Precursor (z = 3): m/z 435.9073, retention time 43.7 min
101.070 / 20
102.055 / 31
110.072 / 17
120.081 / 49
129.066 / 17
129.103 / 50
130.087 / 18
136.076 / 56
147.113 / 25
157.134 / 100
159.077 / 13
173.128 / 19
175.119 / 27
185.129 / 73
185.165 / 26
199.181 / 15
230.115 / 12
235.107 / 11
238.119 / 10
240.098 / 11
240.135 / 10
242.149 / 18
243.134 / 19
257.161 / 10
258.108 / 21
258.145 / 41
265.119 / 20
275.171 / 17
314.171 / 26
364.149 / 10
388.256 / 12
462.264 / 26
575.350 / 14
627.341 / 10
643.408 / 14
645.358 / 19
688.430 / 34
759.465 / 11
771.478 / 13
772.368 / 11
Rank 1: ALEYAIEQIQK (confidence 0.99)
Theoretical neutral mass: 1304.6976 Da
Mass error: +1.9 ppm
Intensity explained: 64%
Source protein: Malate dehydrogenase (TPE_1890, S6A8T0)
Residues whose order the peaks leave open: A1-L2, Y4-I6, E7-Q8
Fragment assignments: 147.113 is y1 +K, 275.171 is y2 +Q, 388.256 is y3 +I, 645.358 is y5 +EQ, 185.129 is b2 +AL, 314.171 is b3 +E, 129.103 is y1-H2O, 130.087 is y1-NH3, 257.161 is y2-H2O, 258.145 is y2-NH3, 627.341 is y5-H2O, 157.134 is a2, 230.115 is int EQ-CO, 235.107 is int YA, 240.098 is int EQ-H2O, 242.149 is int QI, 243.134 is int LE, 258.108 is int EQ, 364.149 is int EYA, 101.070 is Q immonium, 102.055 is E immonium, 136.076 is Y immonium

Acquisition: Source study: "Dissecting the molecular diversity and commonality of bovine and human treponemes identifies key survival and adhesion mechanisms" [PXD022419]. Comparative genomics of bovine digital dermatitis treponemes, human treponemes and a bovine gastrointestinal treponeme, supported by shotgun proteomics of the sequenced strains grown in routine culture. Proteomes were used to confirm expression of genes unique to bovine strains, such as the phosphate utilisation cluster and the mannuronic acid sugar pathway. Recorded for this sample: organism: Treponema pedis; material: cell pellet. Digest: trypsin. The experiment used Q Exactive as its mass spectrometer.